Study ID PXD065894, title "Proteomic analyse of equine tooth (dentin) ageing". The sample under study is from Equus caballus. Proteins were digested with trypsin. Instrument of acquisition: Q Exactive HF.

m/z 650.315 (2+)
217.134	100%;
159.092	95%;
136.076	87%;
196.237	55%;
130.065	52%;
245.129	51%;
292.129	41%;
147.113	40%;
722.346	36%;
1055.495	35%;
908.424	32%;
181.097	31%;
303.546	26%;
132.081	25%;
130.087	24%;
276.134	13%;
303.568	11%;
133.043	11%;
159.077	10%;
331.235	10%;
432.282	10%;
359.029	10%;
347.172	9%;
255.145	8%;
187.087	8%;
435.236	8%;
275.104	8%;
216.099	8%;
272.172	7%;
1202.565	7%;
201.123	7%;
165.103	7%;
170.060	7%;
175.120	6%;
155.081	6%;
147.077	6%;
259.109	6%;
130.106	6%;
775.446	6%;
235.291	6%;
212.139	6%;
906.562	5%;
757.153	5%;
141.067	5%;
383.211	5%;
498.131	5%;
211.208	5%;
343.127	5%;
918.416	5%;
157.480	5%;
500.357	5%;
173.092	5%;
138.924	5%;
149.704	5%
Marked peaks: 175.12 (y1) | 272.17 (y2) | 435.24 (y3) | 722.35 (y6) | 908.42 (y7) | 1055.50 (y8) | 1202.57 (y9) | 245.13 (b2) | 255.15 (y2-NH3) | 217.13 (a2) | 141.07 (int. GT-H2O) | 159.08 (int. GT) | 136.08 (imm Y) | 159.09 (imm W)
Best match: PFFWGTEYPR
Conf.: 0.99
Elemental formula: C65H82N14O15
Theoretical neutral mass: 1298.6084 Da
Protein: Phosphate regulating endopeptidase X-linked (PHEX, F6ZQA0)
Location: 558-567
Species: Equus caballus
Precursor neutral mass: 1298.615 Da